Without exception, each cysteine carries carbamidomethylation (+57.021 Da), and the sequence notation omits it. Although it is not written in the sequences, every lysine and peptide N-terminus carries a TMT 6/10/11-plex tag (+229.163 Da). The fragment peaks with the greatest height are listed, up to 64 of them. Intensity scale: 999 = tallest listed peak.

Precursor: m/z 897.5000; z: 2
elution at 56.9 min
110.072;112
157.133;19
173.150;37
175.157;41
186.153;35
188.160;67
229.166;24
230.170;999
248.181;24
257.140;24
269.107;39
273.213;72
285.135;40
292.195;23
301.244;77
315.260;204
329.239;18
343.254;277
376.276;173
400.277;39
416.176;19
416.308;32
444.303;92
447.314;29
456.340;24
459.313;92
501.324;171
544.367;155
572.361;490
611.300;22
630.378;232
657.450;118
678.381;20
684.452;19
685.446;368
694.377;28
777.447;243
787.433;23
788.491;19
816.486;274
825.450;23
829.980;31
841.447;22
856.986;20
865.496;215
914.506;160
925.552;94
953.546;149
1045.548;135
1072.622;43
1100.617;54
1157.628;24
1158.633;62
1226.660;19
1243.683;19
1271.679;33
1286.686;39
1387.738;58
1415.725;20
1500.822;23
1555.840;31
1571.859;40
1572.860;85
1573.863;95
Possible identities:
1) LTGAIMHFGNM(ox)K (confidence 99%)
Calculated monoisotopic mass: 1792.9734 Da
Explained intensity: 83%
Cleavages seen: 11 of 11
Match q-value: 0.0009
Protein match: Myosin-7 (Myh7, Q91Z83)
Order taken from the database: none
Identified fragments:
110.072;112 [imm(H)]
157.133;19 [?]
173.150;37 [?]
175.157;41 [?]
186.153;35 [?]
188.160;67 [?]
229.166;24 [?]
230.170;999 [whole tag]
248.181;24 [?]
257.140;24 [?]
269.107;39 [?]
273.213;72 [?]
285.135;40 [?]
292.195;23 [?]
301.244;77 [?]
315.260;204 [a1]
329.239;18 [?]
343.254;277 [b1]
376.276;173 [y1]
400.277;39 [?]
416.176;19 [int(MHF)]
416.308;32 [a2]
444.303;92 [b2]
447.314;29 [?]
456.340;24 [?]
459.313;92 [y2-CH4SO]
501.324;171 [b3]
544.367;155 [a4]
572.361;490 [b4]
611.300;22 [?]
630.378;232 [y4-CH4SO]
657.450;118 [a5]
678.381;20 [?]
684.452;19 [?]
685.446;368 [b5]
694.377;28 [y4]
777.447;243 [y5-CH4SO]
787.433;23 [?]
788.491;19 [a6]
816.486;274 [b6]
825.450;23 [?]
829.980;31 [?]
841.447;22 [y5]
856.986;20 [?]
865.496;215 [parent-CH4SO^2]
914.506;160 [y6-CH4SO]
925.552;94 [a7]
953.546;149 [b7]
1045.548;135 [y7-CH4SO]
1072.622;43 [a8]
1100.617;54 [b8]
1157.628;24 [b9]
1158.633;62 [y8-CH4SO]
1226.660;19 [?]
1243.683;19 [a10]
1271.679;33 [b10]
1286.686;39 [y10-CH4SO]
1387.738;58 [y11-CH4SO]
1415.725;20 [?]
1500.822;23 [?]
1555.840;31 [?]
1571.859;40 [?]
1572.860;85 [?]
1573.863;95 [?]

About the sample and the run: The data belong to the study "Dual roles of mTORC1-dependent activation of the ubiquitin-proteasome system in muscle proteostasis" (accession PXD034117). The analysed material came from Mus musculus. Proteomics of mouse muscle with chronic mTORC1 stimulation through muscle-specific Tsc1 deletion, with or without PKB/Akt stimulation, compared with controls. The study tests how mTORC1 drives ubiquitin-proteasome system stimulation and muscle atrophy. Conditions of this sample: material: skeletal muscle. The enzyme used for digestion was trypsin. Spectra were acquired on Q Exactive HF.